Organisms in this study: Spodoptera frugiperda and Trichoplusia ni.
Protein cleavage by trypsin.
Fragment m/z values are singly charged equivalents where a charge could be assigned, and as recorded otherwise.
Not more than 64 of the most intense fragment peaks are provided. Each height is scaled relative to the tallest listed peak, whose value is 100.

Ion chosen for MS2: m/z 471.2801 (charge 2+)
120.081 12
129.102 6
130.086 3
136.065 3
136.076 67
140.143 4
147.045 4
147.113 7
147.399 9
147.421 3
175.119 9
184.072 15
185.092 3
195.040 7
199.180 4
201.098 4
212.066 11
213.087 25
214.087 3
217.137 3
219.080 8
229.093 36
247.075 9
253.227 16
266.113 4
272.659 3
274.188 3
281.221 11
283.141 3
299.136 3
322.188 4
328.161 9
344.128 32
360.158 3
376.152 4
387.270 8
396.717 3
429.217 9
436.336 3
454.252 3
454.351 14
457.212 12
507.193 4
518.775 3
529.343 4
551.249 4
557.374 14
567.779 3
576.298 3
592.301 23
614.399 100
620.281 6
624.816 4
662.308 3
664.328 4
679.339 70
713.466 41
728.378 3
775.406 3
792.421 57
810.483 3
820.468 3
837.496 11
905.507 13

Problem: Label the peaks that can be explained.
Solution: 175.119: y1 +R; 274.188: y2 +V; 387.270: y3 +L; 557.374: y5 +GL; 614.399: y6 +G; 713.466: y7 +V; 229.093: b2 +NN; 328.161: b3 +V; 810.483: y8-NH3; 212.066: b2-NH3; 201.098: a2

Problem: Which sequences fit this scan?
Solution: NNVGGLLVR [99%]

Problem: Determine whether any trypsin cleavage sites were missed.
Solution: None present.

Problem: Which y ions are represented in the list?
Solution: y1, y2, y3, y5, y6 and y7.

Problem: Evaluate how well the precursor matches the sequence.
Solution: theoretical_mz=471.2800; error=+0.2 ppm.

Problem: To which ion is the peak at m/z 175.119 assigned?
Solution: The signal at m/z 175.119 corresponds to y1, namely the last residue (R), charge 1+.